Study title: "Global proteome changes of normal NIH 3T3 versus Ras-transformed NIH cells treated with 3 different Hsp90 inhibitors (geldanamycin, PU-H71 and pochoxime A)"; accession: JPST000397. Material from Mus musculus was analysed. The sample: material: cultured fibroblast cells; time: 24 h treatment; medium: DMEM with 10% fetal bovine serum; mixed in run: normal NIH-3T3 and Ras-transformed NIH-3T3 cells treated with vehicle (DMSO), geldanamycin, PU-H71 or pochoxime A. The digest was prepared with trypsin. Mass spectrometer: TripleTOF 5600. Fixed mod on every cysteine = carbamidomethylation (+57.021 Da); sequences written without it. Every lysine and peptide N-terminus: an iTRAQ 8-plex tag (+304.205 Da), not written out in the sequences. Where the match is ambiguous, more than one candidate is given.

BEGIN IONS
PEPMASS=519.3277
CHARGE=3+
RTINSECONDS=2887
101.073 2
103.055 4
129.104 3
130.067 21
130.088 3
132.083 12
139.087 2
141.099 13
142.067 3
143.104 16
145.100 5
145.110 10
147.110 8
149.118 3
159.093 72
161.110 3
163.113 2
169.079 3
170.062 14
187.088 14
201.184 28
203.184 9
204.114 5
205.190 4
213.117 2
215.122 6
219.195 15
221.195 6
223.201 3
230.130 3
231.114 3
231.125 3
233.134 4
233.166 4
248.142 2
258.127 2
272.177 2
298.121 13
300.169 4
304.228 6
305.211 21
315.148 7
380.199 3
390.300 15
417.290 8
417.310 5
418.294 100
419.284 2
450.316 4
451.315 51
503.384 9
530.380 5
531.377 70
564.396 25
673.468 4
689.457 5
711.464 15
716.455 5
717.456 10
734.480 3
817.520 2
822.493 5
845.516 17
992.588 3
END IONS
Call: IIWQFIK, leaning, 65%; ILWQFLK, doubtful, 35%
These differ only by I and L, which have the same mass.
Matched peaks (best match):
159.09: imm. W
300.17: int. IW
305.21: whole tag
390.30: a_1
418.29: b_1
451.32: y_1
503.38: a_2
531.38: b_2
564.40: y_2
689.46: a_3
711.46: y_3
717.46: b_3
817.52: a_4
822.49: y_4-NH3
845.52: b_4
992.59: b_5